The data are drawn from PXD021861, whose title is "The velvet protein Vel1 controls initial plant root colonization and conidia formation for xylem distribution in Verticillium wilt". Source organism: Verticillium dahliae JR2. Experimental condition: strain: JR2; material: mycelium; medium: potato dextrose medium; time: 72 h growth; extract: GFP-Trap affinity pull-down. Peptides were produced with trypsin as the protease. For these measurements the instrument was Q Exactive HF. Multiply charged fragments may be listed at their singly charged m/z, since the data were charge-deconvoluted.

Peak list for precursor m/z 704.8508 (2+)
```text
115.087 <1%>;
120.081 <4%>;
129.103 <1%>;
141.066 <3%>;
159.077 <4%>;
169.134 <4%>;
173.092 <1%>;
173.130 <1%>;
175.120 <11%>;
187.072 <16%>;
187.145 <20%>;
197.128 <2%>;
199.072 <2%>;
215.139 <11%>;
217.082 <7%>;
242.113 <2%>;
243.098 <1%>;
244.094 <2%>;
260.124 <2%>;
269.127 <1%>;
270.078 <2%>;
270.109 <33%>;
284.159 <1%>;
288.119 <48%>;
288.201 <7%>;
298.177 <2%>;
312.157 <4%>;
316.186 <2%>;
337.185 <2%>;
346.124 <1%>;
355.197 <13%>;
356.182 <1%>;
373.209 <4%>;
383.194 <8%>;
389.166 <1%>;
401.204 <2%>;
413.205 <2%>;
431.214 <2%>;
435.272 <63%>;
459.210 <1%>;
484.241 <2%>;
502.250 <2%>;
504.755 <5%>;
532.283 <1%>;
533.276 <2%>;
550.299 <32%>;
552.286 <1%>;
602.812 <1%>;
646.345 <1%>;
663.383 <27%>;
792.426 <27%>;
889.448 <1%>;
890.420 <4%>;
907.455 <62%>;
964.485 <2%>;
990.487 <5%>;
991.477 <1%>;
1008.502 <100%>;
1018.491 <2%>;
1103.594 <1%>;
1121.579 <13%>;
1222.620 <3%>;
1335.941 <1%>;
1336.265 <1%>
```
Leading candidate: ADTLTDEIN(+0.98)FLR (99%)
Formula: C61H97N15O23; Calculated mass: 1407.6882 Da; Precursor neutral mass: 1407.687 Da; Order taken from the database: A1-D2
Peak identities:
- 120.081: immonium F
- 159.077: a2
- 175.120: y1
- 187.072: b2
- 187.145: TL-CO internal
- 197.128: TL-H2O internal
- 199.072: DT-H2O internal
- 215.139: TL internal
- 217.082: DT internal
- 260.124: a3
- 270.109: b3-H2O
- 288.119: b3
- 288.201: y2
- 298.177: TLT-H2O internal
- 316.186: TLT internal
- 346.124: TDE internal
- 373.209: a4
- 383.194: b4-H2O
- 401.204: b4
- 431.214: DTLT internal
- 435.272: y3
- 459.210: LTDE internal
- 484.241: b5-H2O
- 502.250: b5
- 504.755: y8++
- 533.276: y4-NH3
- 550.299: y4
- 552.286: y9-H2O++
- 602.812: y10-H2O++
- 663.383: y5
- 792.426: y6
- 889.448: y7-H2O
- 890.420: y7-NH3
- 907.455: y7
- 990.487: y8-H2O
- 991.477: y8-NH3
- 1008.502: y8
- 1121.579: y9
- 1222.620: y10